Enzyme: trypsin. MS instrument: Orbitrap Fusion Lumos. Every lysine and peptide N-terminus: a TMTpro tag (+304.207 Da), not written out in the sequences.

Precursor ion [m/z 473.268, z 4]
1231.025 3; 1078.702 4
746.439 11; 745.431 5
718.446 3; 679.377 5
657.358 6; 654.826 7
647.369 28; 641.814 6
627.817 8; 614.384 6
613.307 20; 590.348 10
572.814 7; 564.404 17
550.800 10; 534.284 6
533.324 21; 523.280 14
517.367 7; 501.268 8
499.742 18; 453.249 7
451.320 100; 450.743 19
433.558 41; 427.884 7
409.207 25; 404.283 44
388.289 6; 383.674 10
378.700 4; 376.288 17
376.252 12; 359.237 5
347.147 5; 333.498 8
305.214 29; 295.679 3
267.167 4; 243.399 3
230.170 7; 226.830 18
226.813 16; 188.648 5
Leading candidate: VEGGVVDLNTLK, carrying a calcium ion in place of two protons (+37.947 Da) at an undetermined site
Assignment confidence: probable, 90%
Assigned peaks: y1 = 451.320, b1 = 404.283, whole tag = 305.214, b4 = 647.369, b2 = 533.324, y2 = 564.404, a1 = 376.288, y6 2+ = 523.280, b5 = 746.439, b3 = 590.348, y7 2+ = 572.814, y10 2+ = 679.377, a5 = 718.446